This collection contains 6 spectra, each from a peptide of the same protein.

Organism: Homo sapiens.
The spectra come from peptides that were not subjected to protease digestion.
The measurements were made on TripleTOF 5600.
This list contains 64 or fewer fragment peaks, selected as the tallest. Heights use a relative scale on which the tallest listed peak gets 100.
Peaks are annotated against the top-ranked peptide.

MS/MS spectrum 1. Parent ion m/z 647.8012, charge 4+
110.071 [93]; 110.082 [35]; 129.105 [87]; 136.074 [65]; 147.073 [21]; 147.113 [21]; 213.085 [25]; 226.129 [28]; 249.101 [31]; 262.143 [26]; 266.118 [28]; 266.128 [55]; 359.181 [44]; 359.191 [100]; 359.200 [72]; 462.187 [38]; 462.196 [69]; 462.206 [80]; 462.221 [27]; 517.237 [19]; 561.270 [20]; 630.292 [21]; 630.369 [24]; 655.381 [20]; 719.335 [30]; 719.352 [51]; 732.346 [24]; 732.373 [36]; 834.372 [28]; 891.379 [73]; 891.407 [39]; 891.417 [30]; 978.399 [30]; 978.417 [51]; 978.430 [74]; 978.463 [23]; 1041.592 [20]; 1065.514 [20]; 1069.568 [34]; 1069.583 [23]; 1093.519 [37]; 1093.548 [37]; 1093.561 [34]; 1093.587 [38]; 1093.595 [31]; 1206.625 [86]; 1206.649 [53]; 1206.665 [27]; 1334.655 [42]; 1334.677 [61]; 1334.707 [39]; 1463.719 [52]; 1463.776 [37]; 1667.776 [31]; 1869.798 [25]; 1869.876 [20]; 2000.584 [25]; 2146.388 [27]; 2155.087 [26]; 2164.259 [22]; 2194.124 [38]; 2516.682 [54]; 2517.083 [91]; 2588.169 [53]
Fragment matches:
147.113 y1 +K
262.143 y2 +D
359.191 y3 +P
462.206 y4 +C
561.270 y5 +V
719.335 y7 +AS
834.372 y8 +D
891.379 y9 +G
978.417 y10 +S
266.128 b2 +HQ
462.221 b8++
1093.548 b10 +GL
1206.625 b11 +I
1334.677 b12 +Q
1463.719 b13 +E
732.373 b13++
1869.876 b17
630.292 y6-H2O
249.101 b2-NH3
2588.169 precursor
110.071 imm H
Rank 1: HQTESPSRGLIQEM(ox)SGDASVCPDK
Assignment confidence: firm

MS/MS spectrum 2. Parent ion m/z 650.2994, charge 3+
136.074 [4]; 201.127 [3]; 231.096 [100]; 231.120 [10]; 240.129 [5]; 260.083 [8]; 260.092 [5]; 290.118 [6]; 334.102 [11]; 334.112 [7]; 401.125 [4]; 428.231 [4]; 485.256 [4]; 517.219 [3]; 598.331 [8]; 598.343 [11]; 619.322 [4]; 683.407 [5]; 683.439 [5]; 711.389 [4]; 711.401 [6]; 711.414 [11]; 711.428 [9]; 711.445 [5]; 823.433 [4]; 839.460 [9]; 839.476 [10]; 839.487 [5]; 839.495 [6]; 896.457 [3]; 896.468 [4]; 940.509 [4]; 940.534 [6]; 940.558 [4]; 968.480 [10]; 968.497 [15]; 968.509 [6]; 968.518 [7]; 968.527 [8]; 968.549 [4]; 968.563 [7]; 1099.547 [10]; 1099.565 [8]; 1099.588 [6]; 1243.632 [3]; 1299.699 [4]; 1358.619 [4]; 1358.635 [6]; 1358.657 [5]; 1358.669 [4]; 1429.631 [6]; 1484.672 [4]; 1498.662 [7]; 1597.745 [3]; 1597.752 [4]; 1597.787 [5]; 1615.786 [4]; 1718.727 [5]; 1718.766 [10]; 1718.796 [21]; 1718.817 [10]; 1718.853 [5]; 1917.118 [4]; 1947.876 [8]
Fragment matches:
231.096 y2 +PD
334.102 y3 +C
428.231 b4
485.256 b5 +G
598.331 b6 +L
711.414 b7 +I
839.476 b8 +Q
968.518 b9 +E
1099.565 b10 +M
1243.632 b12 +SG
1358.635 b13 +D
1615.786 b16 +ASV
1718.796 b17 +C
1597.752 b16-H2O
290.118 internal SVC
Rank 1: SPSRGLIQEMSGDASVCPD
Assignment confidence: firm

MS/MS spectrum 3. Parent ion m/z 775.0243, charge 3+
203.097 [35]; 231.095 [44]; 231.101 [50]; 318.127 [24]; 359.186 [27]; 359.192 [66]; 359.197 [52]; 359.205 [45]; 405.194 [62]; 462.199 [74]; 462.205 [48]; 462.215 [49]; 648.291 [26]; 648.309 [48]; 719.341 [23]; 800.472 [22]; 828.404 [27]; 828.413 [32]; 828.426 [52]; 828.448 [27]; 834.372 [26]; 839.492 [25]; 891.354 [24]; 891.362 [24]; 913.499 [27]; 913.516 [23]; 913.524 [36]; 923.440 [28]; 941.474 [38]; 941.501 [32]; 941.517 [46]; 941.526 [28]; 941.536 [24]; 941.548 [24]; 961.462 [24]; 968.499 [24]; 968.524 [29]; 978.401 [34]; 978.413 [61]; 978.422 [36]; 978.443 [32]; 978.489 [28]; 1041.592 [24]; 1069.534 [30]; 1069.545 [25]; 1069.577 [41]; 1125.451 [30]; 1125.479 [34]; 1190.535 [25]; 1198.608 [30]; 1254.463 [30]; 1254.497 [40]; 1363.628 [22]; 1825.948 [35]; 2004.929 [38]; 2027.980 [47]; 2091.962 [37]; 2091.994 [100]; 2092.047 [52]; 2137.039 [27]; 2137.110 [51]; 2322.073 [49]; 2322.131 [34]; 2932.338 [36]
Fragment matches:
359.192 y3 +PDK
462.199 y4 +C
648.309 y6 +SV
719.341 y7 +A
834.372 y8 +D
978.422 y10 +SG
1125.451 y11 +M(ox)
1254.497 y12 +E
231.095 b2 +TE
318.127 b3 +S
828.426 b8
941.501 b9 +I
1069.577 b10 +Q
1198.608 b11 +E
913.516 a9
Rank 1: TESPSRGLIQEM(ox)SGDASVCPDK
Assignment confidence: firm

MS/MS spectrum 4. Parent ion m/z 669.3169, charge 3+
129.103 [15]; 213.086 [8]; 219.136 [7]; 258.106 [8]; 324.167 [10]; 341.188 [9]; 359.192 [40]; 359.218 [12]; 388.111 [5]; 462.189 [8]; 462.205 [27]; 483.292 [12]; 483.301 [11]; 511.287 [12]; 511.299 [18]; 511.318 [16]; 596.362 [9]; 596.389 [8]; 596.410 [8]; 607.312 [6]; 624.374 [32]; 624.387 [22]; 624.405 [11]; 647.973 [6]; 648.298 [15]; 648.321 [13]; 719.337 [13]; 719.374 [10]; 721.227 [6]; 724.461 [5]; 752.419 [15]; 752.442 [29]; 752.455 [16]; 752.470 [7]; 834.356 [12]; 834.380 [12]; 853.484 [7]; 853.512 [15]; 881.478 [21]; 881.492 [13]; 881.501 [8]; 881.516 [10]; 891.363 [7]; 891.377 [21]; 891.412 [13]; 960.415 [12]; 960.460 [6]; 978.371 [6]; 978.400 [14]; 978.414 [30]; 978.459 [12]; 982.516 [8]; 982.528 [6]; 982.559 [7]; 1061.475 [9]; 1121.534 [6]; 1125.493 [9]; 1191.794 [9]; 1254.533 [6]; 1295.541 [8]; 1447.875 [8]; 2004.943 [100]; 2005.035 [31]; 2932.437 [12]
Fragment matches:
359.192 y3 +PDK
462.205 y4 +C
648.298 y6 +SV
719.337 y7 +A
834.356 y8 +D
891.377 y9 +G
978.414 y10 +S
341.188 b3 +PSR
511.299 b5 +GL
624.387 b6 +I
752.442 b7 +Q
881.478 b8 +E
129.103 y1-H2O
960.415 y10-H2O
324.167 b3-NH3
483.301 a5
596.389 a6
853.484 a8
Rank 1: PSRGLIQEM(ox)SGDASVCPDK
Assignment confidence: firm

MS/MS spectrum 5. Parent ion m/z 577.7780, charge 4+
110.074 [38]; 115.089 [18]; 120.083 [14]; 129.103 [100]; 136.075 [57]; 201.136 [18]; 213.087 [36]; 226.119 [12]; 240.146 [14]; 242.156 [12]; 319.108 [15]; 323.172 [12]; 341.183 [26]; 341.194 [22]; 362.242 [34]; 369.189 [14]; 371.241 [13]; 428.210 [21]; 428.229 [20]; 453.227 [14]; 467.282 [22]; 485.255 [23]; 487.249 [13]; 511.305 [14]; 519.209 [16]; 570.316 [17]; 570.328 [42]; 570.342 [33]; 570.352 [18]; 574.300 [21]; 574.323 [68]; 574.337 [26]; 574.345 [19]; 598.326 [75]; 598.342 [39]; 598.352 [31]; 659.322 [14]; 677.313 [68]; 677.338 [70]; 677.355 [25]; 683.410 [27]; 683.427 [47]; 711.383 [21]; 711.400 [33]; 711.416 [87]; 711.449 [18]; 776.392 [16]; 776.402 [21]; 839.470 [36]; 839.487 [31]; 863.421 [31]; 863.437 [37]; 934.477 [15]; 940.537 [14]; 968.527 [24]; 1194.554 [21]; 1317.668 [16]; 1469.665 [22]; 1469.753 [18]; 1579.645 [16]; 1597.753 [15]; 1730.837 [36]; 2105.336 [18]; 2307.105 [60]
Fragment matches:
362.242 y3 +KSK
574.323 y5 +PD
677.338 y6 +C
776.402 y7 +V
863.437 y8 +S
934.477 y9 +A
1469.665 y14
428.229 b4
485.255 b5 +G
598.326 b6 +L
711.416 b7 +I
839.470 b8 +Q
968.527 b9 +E
129.103 y1-H2O
659.322 y6-H2O
570.342 a6
683.427 a7
341.183 internal PDK
341.194 internal PSR
511.305 internal PSRGL
Rank 1: SPSRGLIQEM(ox)SGDASVCPDKSK
Assignment confidence: firm

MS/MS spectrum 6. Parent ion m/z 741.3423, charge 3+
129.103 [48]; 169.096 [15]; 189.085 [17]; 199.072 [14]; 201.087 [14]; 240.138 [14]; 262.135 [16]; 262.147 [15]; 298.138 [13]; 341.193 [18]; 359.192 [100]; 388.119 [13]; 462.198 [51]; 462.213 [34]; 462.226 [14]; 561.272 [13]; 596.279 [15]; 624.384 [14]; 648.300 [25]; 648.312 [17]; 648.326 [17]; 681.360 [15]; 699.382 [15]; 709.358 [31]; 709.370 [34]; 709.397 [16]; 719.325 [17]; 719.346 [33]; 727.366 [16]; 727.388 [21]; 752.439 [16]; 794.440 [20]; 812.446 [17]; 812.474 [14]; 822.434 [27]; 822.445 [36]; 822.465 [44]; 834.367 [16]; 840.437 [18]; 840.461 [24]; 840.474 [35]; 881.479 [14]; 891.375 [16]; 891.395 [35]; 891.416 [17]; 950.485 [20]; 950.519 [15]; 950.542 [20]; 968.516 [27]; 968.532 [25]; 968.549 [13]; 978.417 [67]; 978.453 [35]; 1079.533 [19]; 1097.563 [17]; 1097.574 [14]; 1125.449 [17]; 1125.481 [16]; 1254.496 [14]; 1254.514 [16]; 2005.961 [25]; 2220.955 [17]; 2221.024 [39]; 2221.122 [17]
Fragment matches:
262.135 y2 +DK
359.192 y3 +P
462.198 y4 +C
561.272 y5 +V
648.300 y6 +S
719.346 y7 +A
834.367 y8 +D
891.395 y9 +G
978.417 y10 +S
1125.449 y11 +M(ox)
1254.496 y12 +E
2005.961 y19
727.366 b7
840.461 b8 +I
968.516 b9 +Q
1097.563 b10 +E
129.103 y1-H2O
199.072 b2-H2O
596.279 b6-H2O
709.358 b7-H2O
822.445 b8-H2O
950.519 b9-H2O
1079.533 b10-H2O
189.085 a2
699.382 a7
341.193 internal PSR
624.384 internal PSRGLI
Rank 1: ESPSRGLIQEM(ox)SGDASVCPDK
Assignment confidence: firm

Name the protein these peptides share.
Semaphorin-4D (SEMA4D, Q92854).

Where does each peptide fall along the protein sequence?
HQTESPSRGLIQEMSGDASVCPDK (533-556), TESPSRGLIQEMSGDASVCPDK (535-556), ESPSRGLIQEMSGDASVCPDK (536-556), SPSRGLIQEMSGDASVCPD (537-555), SPSRGLIQEMSGDASVCPDKSK (537-558), PSRGLIQEMSGDASVCPDK (538-556).

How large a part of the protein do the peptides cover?
The peptides cover 26 of the 862 residues, i.e. 3%.